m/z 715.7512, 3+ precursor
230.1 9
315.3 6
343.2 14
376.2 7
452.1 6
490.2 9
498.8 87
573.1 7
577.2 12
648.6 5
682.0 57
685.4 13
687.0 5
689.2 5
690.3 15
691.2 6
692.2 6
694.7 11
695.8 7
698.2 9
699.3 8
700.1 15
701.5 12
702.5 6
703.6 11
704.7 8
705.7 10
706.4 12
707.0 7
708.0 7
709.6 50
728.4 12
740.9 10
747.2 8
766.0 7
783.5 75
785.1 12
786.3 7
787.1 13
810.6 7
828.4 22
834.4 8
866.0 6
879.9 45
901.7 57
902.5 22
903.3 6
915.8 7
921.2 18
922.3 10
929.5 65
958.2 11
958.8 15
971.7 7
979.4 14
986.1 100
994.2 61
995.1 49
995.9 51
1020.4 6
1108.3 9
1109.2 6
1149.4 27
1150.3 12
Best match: (+229.16)-LFSIGSSVEGRPLWVLR (99%)
Modified residues: a TMT 6/10/11-plex tag on the N-terminus; Elemental formula: C97[13C]4H162N25[15N]O25; Theoretical neutral mass: 2144.2309 Da; Error: +0.4 ppm; Intensity explained: 60%; Backbone bonds with an ion: 13 of 16; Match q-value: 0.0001; Source protein: Carboxypeptidase D (Cpd, O89001); Protein positions: 87-103; Observed mass: 2144.232 Da
Peak identities: 573.1 = y4, 783.5 = y6, 498.8 = y8^2, 700.1 = y12^2, 728.4 = y13^2, 785.1 = y14^2, 828.4 = y15^2, 901.7 = y16^2, 343.2 = b1, 490.2 = b2, 577.2 = b3, 690.3 = b4, 747.2 = b5, 834.4 = b6, 1020.4 = b8, 1149.4 = b9, 682.0 = b11^2, 787.1 = b13^2, 879.9 = b14^2, 929.5 = b15^2, 986.1 = b16^2, 709.6 = precursor-18^3, 691.2 = b4 isotope, 1150.3 = b9 isotope

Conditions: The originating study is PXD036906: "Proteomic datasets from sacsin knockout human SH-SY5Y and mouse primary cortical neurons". The sample was prepared from Mus musculus. The peptides come from proteins digested with trypsin. The peptide ions were fragmented by CID. The fragment scans are low resolution (about ±0.5 m/z).